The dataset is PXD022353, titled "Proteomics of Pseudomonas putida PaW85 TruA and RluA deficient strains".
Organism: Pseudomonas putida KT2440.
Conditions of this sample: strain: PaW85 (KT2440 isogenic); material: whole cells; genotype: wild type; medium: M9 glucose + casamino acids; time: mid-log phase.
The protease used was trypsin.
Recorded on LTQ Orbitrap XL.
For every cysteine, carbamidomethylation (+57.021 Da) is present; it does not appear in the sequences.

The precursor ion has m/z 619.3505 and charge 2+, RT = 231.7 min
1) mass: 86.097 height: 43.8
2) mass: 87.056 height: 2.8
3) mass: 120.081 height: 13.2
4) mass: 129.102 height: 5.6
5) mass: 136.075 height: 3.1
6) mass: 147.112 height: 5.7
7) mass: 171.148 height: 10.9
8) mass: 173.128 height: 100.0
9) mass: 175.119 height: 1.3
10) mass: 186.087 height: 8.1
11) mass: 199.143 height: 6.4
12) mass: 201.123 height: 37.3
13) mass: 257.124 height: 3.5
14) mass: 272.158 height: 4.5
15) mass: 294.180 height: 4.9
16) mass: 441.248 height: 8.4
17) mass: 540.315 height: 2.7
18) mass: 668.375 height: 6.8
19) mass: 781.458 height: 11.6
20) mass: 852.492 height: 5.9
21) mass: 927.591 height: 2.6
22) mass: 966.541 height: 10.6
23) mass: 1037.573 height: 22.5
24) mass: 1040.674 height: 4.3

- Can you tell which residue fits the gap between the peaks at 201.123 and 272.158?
  The residue matching the gap of 71.035 is alanine (A), residue mass 71.037.

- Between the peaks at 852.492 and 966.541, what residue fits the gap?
  They sit 114.049 apart, and that matches asparagine (N) (residue mass 114.043).

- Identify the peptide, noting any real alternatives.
  * SIANALQVFFK 99%

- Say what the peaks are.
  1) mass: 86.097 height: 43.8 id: immonium L/I
2) mass: 87.056 height: 2.8 id: immonium N
3) mass: 120.081 height: 13.2 id: immonium F
4) mass: 129.102 height: 5.6 id: y1-H2O
5) mass: 136.075 height: 3.1 id: ?
6) mass: 147.112 height: 5.7 id: y1
7) mass: 171.148 height: 10.9 id: ?
8) mass: 173.128 height: 100.0 id: a2
9) mass: 175.119 height: 1.3 id: ?
10) mass: 186.087 height: 8.1 id: int AN
11) mass: 199.143 height: 6.4 id: ?
12) mass: 201.123 height: 37.3 id: b2
13) mass: 257.124 height: 3.5 id: int ANA
14) mass: 272.158 height: 4.5 id: b3
15) mass: 294.180 height: 4.9 id: y2
16) mass: 441.248 height: 8.4 id: y3
17) mass: 540.315 height: 2.7 id: y4
18) mass: 668.375 height: 6.8 id: y5
19) mass: 781.458 height: 11.6 id: y6
20) mass: 852.492 height: 5.9 id: y7
21) mass: 927.591 height: 2.6 id: ?
22) mass: 966.541 height: 10.6 id: y8
23) mass: 1037.573 height: 22.5 id: y9
24) mass: 1040.674 height: 4.3 id: ?

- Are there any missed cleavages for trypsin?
  No missed sites.

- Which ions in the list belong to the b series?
  b2 and b3.